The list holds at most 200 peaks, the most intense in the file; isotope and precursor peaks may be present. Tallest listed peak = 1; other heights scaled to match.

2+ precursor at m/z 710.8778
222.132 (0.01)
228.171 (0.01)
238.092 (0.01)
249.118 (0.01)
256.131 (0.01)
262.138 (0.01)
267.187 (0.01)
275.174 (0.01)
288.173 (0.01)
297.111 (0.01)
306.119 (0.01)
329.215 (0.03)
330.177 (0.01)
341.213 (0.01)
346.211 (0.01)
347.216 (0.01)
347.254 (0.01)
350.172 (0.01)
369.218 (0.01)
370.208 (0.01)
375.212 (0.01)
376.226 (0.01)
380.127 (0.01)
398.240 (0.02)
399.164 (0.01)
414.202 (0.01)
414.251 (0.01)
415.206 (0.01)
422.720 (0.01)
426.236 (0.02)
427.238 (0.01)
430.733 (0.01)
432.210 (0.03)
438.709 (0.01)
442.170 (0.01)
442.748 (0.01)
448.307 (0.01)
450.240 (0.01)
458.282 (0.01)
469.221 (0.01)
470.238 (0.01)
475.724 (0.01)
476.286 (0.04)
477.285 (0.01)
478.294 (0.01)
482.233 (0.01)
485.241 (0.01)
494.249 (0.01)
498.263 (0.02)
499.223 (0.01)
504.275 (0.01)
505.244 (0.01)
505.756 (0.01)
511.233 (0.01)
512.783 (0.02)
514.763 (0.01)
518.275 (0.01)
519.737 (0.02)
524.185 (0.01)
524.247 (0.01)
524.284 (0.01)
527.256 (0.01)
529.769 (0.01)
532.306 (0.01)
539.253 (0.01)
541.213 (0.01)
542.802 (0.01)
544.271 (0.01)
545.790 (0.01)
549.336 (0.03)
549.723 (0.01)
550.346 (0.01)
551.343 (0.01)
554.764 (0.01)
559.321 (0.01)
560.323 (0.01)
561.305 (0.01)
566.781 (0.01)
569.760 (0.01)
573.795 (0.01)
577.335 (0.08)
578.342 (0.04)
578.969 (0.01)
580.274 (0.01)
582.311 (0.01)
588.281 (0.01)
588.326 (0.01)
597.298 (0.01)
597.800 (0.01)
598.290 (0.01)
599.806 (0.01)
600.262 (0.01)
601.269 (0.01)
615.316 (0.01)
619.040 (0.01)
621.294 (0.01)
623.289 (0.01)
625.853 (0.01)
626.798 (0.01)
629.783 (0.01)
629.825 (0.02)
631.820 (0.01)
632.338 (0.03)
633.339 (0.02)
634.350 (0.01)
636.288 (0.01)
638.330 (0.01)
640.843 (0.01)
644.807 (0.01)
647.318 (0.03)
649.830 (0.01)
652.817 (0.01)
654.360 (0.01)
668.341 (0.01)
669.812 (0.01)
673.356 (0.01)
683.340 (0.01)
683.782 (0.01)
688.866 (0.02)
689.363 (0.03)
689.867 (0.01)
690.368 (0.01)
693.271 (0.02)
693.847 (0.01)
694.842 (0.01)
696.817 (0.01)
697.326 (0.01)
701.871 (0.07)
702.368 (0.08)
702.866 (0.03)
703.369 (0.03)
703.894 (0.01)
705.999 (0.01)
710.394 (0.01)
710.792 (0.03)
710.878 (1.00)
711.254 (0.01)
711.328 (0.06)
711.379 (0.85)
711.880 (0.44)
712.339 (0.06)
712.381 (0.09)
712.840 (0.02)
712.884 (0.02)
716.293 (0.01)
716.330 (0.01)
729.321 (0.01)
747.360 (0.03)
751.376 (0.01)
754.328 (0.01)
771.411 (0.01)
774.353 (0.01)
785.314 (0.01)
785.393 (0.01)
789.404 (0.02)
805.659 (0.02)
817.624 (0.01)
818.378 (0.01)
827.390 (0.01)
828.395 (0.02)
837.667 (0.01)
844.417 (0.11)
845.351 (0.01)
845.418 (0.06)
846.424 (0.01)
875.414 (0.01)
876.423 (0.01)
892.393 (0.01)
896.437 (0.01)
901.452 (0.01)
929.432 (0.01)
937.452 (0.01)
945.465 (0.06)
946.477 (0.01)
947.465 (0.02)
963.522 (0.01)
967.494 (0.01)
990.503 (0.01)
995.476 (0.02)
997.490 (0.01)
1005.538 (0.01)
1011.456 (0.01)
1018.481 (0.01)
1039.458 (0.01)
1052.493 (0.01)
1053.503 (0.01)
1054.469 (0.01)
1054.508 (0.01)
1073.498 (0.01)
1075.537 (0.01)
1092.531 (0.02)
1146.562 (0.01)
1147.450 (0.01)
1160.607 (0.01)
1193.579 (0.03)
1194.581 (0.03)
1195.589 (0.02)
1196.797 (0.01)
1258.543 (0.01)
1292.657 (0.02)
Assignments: 275.174 = y2, 346.211 = y3, 561.305 = y5, 632.338 = y6, 747.360 = y7, 844.417 = y8, 422.720 = y8++, 945.465 = y9, 1092.531 = y10, 1193.579 = y11, 597.298 = y11++, 1292.657 = y12, 228.171 = b2, 329.215 = b3, 476.286 = b4, 577.335 = b5, 789.404 = b7, 430.733 = b8++, 1075.537 = b10, 1146.562 = b11, 573.795 = b11++, 544.271 = y5-NH3, 615.316 = y6-NH3, 827.390 = y8-NH3, 414.202 = y8-NH3++, 588.281 = y11-H2O++, 458.282 = b4-H2O, 559.321 = b5-H2O, 771.411 = b7-H2O, 529.769 = b10-NH3++, 701.871 = precursor-H2O++, 702.368 = precursor-NH3++, 710.878 = precursor++, 350.172 = int. TFT, 347.216 = y3 isotope, 578.342 = b5 isotope, 597.800 = y11++ isotope, 633.339 = y6 isotope, 702.866 = precursor-NH3++ isotope, 703.369 = precursor-NH3++ 2nd isotope, 711.379 = precursor++ isotope, 711.880 = precursor++ 2nd isotope, 712.381 = precursor++ 3rd isotope, 845.418 = y8 isotope, 846.424 = y8 2nd isotope, 1194.581 = y11 isotope, 1195.589 = y11 2nd isotope
Candidates:
  KVTFTPDATNAQK	near certain, 99%
PTMs: none
Formula: C62H101N17O21
Monoisotopic mass: 1419.7358 Da
Precursor mass error: +3.7 ppm
Cleavages seen: 10 of 12
Order not shown by the fragments: T9-N10, Q12-K13

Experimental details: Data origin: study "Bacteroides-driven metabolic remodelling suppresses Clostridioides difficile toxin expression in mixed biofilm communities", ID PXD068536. The specimen is from Phocaeicola dorei CL02T00C15. Sample details: strain: CL02T00C15; medium: SAB+ broth. Proteins were digested with trypsin. Mass spectrometer used: timsTOF Pro.